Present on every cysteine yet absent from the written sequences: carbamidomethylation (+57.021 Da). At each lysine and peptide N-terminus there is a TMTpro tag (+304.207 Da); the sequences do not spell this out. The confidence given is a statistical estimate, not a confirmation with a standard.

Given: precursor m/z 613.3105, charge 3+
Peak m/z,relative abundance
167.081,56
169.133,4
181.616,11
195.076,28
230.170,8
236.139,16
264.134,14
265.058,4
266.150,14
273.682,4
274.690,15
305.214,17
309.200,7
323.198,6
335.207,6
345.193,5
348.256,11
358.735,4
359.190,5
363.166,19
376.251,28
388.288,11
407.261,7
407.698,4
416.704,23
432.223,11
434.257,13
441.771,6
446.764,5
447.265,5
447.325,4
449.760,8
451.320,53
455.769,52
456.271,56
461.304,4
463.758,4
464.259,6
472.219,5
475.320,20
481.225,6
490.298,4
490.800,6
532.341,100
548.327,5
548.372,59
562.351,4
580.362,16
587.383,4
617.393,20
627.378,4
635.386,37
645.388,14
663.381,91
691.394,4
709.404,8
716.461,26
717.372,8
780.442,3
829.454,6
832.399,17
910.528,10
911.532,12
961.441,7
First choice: AVGMPS[Phospho]PVS[Phospho]PK [99%]
Precursor mass error: -0.6 ppm; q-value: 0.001; From protein: AF4/FMR2 family member 4 (AFF4, Q9UHB7); Protein positions: 1050-1060; Organism: Homo sapiens; Order not shown by the fragments: P5-S9
Ion assignments: 451.32 = y1, 548.37 = y2, 274.69 = y2 2+, 376.25 = b1, 475.32 = b2, 532.34 = b3, 663.38 = b4, 617.39 = y3-H3PO4, 309.20 = y3-H3PO4 2+, 716.46 = y4-H3PO4, 358.74 = y4-H3PO4 2+, 407.26 = y5-H3PO4 2+, 829.45 = b6-H3PO4, 348.26 = a1, 447.33 = a2, 635.39 = a4, 265.06 = PS[Phospho] internal, 305.21 = whole tag

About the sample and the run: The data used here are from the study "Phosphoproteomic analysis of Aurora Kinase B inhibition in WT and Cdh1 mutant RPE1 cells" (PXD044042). Source species: Homo sapiens. Conditions of this sample: strain: RPE1; material: cells; tmt mix: wild type and Cdh1 mutant, barasertib and untreated. Protease: trypsin. Peptides were fragmented with HCD and the spectra were recorded on Orbitrap Eclipse.